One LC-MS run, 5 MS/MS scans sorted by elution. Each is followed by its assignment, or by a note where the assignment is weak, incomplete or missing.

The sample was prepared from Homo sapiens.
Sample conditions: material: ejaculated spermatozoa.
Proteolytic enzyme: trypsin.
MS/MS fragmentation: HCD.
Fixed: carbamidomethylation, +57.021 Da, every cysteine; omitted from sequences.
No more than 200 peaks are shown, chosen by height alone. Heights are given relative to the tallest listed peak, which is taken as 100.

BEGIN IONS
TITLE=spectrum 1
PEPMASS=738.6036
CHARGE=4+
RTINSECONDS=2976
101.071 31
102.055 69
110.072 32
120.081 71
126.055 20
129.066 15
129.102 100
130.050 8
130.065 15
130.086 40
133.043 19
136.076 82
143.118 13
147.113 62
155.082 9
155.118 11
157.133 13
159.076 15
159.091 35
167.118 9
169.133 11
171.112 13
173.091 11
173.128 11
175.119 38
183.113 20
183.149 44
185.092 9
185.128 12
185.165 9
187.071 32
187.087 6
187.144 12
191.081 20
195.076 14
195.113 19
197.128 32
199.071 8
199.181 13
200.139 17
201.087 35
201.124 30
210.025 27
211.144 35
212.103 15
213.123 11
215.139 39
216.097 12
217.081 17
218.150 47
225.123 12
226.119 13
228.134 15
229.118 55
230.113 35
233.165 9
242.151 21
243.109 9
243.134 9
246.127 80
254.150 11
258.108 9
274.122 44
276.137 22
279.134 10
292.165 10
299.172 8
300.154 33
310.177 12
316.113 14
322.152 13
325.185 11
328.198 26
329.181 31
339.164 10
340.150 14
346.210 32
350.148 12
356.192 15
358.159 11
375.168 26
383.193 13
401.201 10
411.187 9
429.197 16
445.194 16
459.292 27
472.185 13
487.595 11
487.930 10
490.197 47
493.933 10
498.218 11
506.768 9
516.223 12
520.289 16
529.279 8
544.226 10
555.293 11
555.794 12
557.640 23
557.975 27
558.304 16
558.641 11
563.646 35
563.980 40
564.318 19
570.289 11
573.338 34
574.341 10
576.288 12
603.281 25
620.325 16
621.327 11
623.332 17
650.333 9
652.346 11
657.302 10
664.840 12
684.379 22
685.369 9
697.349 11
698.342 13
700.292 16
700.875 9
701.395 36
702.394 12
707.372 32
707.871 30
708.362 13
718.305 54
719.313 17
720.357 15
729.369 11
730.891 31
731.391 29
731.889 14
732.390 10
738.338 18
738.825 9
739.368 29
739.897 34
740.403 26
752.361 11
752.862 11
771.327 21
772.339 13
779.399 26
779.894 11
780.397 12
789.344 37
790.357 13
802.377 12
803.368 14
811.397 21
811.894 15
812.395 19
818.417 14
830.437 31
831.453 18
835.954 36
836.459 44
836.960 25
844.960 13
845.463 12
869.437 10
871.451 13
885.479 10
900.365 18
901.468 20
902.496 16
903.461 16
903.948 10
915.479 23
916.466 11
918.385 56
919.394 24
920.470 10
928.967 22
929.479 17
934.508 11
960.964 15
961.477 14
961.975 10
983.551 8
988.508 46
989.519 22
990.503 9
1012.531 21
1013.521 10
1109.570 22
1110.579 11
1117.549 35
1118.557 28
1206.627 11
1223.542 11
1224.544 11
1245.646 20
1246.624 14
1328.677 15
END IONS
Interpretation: CLTDLDAEIDALTQM(ox)KESAEQNLQAK (confident)
Marked peaks: 147.113 y1 | 218.150 y2 | 346.210 y3 | 459.292 y4 | 573.338 y5 | 701.395 y6 | 830.437 y7 | 901.468 y8 | 988.508 y9 | 1117.549 y10 | 1245.646 y11 | 623.332 y11++ | 811.397 y14++ | 903.461 y16++ | 960.964 y17++ | 274.122 b2 | 375.168 b3 | 490.197 b4 | 603.281 b5 | 718.305 b6 | 789.344 b7 | 918.385 b8 | 129.102 y1-H2O | 130.086 y1-NH3 | 200.139 y2-H2O | 201.124 y2-NH3 | 328.198 y3-H2O | 329.181 y3-NH3 | 1328.677 y12-CH4SO | 752.361 y13-NH3++ | 779.399 y14-CH4SO++ | 928.967 y17-CH4SO++ | 472.185 b4-H2O | 700.292 b6-H2O | 771.327 b7-H2O | 900.365 b8-H2O | 133.043 a1 | 246.127 a2 | 300.154 LDA internal | 316.113 DAE internal | 340.150 EID-H2O internal | 356.192 QNL internal | 358.159 EID internal | 401.201 DALT internal | 429.197 LDAE internal | 445.194 TDLD internal | 101.071 immonium Q | 102.055 immonium E | 574.341 y5 iso1 | 702.394 y6 iso1 | 719.313 b6 iso1 | 752.862 y13-NH3++ iso1 | 779.894 y14-CH4SO++ iso1 | 780.397 y14-CH4SO++ iso2 | 811.894 y14++ iso1 | 812.395 y14++ iso2 | 919.394 b8 iso1 | 989.519 y9 iso1 | 1118.557 y10 iso1

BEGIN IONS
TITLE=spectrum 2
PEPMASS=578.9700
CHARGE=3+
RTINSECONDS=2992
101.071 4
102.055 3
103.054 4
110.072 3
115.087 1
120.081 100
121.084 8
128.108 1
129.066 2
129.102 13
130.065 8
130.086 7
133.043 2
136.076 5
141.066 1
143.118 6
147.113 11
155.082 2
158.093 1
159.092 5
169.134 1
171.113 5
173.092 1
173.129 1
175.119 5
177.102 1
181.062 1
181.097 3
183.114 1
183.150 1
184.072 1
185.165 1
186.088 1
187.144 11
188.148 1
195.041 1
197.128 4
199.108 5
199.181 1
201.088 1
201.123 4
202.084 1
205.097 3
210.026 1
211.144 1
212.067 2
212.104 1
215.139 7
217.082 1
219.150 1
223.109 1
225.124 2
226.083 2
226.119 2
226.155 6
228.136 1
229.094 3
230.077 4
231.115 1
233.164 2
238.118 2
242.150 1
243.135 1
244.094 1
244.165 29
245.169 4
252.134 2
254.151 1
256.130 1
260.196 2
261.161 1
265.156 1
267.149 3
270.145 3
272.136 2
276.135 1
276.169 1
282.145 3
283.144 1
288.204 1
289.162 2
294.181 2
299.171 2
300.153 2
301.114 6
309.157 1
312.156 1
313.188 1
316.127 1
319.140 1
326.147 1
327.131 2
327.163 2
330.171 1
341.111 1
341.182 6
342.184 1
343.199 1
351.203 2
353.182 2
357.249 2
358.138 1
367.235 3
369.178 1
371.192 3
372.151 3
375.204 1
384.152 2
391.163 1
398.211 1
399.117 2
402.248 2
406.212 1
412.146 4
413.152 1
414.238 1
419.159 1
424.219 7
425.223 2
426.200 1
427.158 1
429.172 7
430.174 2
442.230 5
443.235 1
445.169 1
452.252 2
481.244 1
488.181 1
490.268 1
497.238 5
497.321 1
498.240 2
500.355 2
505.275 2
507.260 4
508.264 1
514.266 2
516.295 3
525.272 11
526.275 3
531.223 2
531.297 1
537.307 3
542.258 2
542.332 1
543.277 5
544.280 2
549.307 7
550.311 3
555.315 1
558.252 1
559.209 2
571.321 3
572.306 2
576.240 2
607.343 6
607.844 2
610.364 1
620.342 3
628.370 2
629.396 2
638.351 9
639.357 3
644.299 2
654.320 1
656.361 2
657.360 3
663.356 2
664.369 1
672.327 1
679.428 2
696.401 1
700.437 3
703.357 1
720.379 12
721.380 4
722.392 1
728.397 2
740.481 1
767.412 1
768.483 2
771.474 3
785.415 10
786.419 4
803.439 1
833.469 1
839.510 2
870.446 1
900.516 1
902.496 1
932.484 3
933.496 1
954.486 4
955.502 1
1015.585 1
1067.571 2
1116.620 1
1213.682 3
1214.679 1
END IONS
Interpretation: TPTAATIFFGADNAIPK (probable)
Marked peaks: 147.113 y1 | 244.165 y2 | 357.249 y3 | 542.332 y5 | 657.360 y6 | 728.397 y7 | 785.415 y8 | 932.484 y9 | 199.108 b2 | 300.153 b3 | 371.192 b4 | 442.230 b5 | 543.277 b6 | 656.361 b7 | 129.102 y1-H2O | 130.086 y1-NH3 | 226.155 y2-H2O | 767.412 y8-H2O | 181.097 b2-H2O | 282.145 b3-H2O | 353.182 b4-H2O | 424.219 b5-H2O | 525.272 b6-H2O | 638.351 b7-H2O | 171.113 a2 | 343.199 a4 | 414.238 a5 | 628.370 a7 | 101.071 GA-CO internal | 129.066 GA internal | 155.082 TA-H2O internal | 158.093 NA-CO internal | 173.092 TA internal | 177.102 FG-CO internal | 183.150 IP-CO internal | 186.088 NA internal | 187.144 TI-CO internal | 197.128 TI-H2O internal | 202.084 DN-CO internal | 205.097 FG internal | 211.144 IP internal | 215.139 TI internal | 230.077 DN internal | 233.164 IF-CO internal | 244.094 GAD internal | 252.134 PTA-H2O internal | 261.161 IF internal | 270.145 PTA internal | 276.135 FGA internal | 299.171 NAI internal | 301.114 ADN internal | 341.182 PTAA internal | 358.138 GADN internal | 372.151 ADNA internal | 391.163 FGAD internal | 555.315 PTAATI internal | 120.081 immonium F | 121.084 immonium F iso1 | 188.148 TI-CO internal iso1 | 245.169 y2 iso1 | 342.184 PTAA internal iso1 | 425.223 b5-H2O iso1 | 443.235 b5 iso1 | 526.275 b6-H2O iso1 | 544.280 b6 iso1 | 639.357 b7-H2O iso1 | 786.419 y8 iso1

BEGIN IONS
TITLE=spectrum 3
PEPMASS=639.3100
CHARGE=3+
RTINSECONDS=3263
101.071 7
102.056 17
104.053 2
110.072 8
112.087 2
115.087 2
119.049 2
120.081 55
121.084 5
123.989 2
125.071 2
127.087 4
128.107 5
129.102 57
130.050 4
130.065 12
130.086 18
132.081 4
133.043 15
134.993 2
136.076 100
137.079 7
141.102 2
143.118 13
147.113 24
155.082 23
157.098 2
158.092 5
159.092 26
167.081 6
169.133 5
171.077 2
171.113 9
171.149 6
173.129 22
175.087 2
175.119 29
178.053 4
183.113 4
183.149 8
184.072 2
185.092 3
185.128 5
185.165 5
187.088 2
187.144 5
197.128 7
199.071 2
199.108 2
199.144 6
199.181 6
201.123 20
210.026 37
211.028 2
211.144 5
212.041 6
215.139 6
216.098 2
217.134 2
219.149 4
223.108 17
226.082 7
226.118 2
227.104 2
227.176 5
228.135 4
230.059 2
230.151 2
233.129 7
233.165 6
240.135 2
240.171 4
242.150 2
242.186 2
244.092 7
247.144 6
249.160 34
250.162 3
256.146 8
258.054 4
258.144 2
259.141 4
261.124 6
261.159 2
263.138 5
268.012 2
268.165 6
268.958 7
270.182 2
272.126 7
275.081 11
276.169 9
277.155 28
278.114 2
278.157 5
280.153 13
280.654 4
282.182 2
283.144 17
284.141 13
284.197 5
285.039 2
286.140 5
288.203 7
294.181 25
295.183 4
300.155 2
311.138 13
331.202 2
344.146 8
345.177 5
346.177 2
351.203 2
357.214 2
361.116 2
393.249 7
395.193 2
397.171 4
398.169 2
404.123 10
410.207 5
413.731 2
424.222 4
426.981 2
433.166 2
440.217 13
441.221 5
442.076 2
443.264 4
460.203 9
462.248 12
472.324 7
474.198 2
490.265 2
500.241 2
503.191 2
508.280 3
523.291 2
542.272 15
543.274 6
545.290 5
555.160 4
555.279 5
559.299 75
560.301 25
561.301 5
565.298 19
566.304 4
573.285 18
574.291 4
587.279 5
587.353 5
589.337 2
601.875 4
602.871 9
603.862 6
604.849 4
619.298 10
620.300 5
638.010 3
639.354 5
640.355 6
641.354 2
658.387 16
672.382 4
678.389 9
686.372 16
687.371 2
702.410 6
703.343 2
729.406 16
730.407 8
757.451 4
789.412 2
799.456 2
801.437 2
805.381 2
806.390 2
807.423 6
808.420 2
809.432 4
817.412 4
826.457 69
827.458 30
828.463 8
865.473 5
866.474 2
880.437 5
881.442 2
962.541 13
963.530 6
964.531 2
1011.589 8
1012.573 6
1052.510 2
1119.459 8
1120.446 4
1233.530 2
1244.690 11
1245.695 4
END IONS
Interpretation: YLYFVCNEPGLPWTR as its M+1 isotope (possible) / YLYFVCN(deam)EPGLPWTR (unlikely)
The 1 Da shift has two readings: isotope or deamidation.
Marked peaks for the leading candidate: 175.119 y1 | 276.169 y2 | 462.248 y3 | 559.299 y4 | 280.153 y4++ | 672.382 y5 | 729.406 y6 | 826.457 y7 | 413.731 y7++ | 277.155 b2 | 440.217 b3 | 587.279 b4 | 158.092 y1-NH3 | 542.272 y4-NH3 | 809.432 y7-NH3 | 1052.510 y9-NH3 | 259.141 b2-H2O | 249.160 a2 | 268.165 PGL internal | 398.169 NEPG internal | 404.123 CNE internal | 410.207 YFV internal | 424.222 LYF internal | 503.191 VCNE internal | 523.291 LYFV internal | 102.056 immonium E | 112.087 immonium R-NH3 | 120.081 immonium F | 133.043 immonium C(cam) | 136.076 immonium Y | 159.092 immonium W | 121.084 immonium F iso1 | 137.079 immonium Y iso1 | 250.162 a2 iso1 | 278.157 b2 iso1 | 280.654 y4++ iso1 | 441.221 b3 iso1 | 543.274 y4-NH3 iso1 | 560.301 y4 iso1 | 561.301 y4 iso2 | 730.407 y6 iso1 | 827.458 y7 iso1 | 828.463 y7 iso2

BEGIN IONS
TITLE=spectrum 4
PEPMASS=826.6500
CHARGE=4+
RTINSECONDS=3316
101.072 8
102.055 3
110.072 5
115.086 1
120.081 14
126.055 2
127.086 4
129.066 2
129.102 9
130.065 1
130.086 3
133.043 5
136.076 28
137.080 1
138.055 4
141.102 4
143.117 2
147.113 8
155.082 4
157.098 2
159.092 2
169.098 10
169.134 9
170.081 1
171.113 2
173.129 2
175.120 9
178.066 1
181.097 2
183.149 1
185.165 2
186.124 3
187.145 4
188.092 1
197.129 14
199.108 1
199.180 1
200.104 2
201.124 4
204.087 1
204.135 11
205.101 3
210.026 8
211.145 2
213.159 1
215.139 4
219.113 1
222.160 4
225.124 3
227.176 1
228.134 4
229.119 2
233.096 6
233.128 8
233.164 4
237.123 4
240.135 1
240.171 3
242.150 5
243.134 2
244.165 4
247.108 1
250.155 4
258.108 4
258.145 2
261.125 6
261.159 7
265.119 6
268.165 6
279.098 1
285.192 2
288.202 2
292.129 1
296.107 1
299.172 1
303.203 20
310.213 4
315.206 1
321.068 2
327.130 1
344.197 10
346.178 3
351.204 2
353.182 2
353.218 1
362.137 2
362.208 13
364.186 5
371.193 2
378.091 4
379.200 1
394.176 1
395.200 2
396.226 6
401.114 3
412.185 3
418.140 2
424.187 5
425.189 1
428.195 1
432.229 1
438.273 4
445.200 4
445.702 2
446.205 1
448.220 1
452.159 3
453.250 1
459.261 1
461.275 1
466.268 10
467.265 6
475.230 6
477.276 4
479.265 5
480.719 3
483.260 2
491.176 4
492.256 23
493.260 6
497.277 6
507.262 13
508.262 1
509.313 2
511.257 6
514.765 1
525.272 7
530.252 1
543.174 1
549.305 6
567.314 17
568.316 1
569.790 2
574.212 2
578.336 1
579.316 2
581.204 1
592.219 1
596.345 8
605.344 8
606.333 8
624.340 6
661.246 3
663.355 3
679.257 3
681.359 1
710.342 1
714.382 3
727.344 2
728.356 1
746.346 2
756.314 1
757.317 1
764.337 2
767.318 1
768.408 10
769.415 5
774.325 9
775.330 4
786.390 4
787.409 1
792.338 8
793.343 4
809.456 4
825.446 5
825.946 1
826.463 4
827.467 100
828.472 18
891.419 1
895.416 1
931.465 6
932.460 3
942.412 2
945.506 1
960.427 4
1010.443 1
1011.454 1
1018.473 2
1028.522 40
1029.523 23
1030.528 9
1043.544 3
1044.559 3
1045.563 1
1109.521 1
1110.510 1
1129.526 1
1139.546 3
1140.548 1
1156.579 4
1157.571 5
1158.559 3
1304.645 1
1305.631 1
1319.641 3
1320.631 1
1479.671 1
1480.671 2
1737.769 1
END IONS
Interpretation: CCGLTSLPAVQAPVIQECYQPYYLPGYR (probable)
Marked peaks: 175.120 y1 | 395.200 y3 | 492.256 y4 | 605.344 y5 | 768.408 y6 | 931.465 y7 | 1028.522 y8 | 514.765 y8++ | 1156.579 y9 | 1319.641 y10 | 1479.671 y11 | 321.068 b2 | 378.091 b3 | 491.176 b4 | 592.219 b5 | 679.257 b6 | 792.338 b7 | 960.427 b9 | 475.230 y4-NH3 | 1139.546 y9-NH3 | 1304.645 y22-NH3++ | 574.212 b5-H2O | 661.246 b6-H2O | 774.325 b7-H2O | 942.412 b9-H2O | 133.043 a1 | 268.165 PAV internal | 299.172 AVQ internal | 310.213 PVI internal | 353.182 IQE-H2O internal | 371.193 IQE internal | 396.226 PAVQ internal | 418.140 QEC internal | 424.187 PYY internal | 438.273 PVIQ internal | 452.159 CYQ internal | 467.265 PAVQA internal | 567.314 PVIQE internal | 581.204 QECY internal | 727.344 PVIQEC internal | 101.072 immonium Q | 102.055 immonium E | 136.076 immonium Y | 137.080 immonium Y iso1 | 425.189 PYY internal iso1 | 493.260 y4 iso1 | 568.316 PVIQE internal iso1 | 769.415 y6 iso1 | 775.330 b7-H2O iso1 | 793.343 b7 iso1 | 932.460 y7 iso1 | 1029.523 y8 iso1 | 1030.528 y8 iso2 | 1140.548 y9-NH3 iso1

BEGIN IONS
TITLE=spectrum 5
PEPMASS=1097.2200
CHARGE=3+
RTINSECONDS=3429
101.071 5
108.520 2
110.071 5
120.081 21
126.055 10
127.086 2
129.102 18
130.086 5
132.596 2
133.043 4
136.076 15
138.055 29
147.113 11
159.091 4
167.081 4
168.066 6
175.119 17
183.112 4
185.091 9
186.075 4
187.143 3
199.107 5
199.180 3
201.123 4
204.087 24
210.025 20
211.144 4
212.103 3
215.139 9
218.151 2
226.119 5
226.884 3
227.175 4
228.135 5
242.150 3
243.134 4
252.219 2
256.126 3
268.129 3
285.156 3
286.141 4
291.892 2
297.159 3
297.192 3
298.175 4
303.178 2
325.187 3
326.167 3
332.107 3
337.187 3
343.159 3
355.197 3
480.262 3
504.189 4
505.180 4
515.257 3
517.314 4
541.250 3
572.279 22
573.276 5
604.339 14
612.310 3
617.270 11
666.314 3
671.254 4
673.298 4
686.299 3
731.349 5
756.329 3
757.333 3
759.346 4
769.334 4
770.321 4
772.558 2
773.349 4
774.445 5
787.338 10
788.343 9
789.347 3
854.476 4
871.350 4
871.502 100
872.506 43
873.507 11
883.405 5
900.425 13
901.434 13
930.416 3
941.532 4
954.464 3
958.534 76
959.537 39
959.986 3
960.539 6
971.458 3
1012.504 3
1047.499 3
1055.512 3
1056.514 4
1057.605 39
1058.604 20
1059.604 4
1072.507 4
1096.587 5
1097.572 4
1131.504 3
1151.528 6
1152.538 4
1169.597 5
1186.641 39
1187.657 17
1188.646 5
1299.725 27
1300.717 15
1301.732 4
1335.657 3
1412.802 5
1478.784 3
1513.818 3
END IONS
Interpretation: VQDNGCLIACGSQ(deam)LGTTTLLEVSPGLSTLQR (likely) / VQDNGCLIACGSQLGTTTLLEVSPGLSTLQR as its M+1 isotope (unlikely)
The 1 Da shift has two readings: isotope or deamidation.
Marked peaks for the leading candidate: 175.119 y1 | 303.178 y2 | 517.314 y4 | 604.339 y5 | 774.445 y7 | 871.502 y8 | 958.534 y9 | 1057.605 y10 | 1186.641 y11 | 1299.725 y12 | 1412.802 y13 | 228.135 b2 | 343.159 b3 | 787.338 b7 | 900.425 b8 | 971.458 b9 | 1131.504 b10 | 854.476 y8-NH3 | 769.334 b7-H2O | 770.321 b7-NH3 | 883.405 b8-NH3 | 759.346 a7 | 167.081 SP-H2O internal | 183.112 LS-H2O internal | 185.091 SP internal | 187.143 TL-CO internal | 199.180 LI-CO internal | 201.123 LS internal | 215.139 TL internal | 227.175 LI internal | 242.150 LQ internal | 243.134 Q(deam)L internal | 355.197 SPGL internal | 101.071 immonium Q | 133.043 immonium C(cam) | 788.343 b7 iso1 | 789.347 b7 iso2 | 872.506 y8 iso1 | 873.507 y8 iso2 | 901.434 b8 iso1 | 959.537 y9 iso1 | 960.539 y9 iso2 | 1058.604 y10 iso1 | 1059.604 y10 iso2 | 1300.717 y12 iso1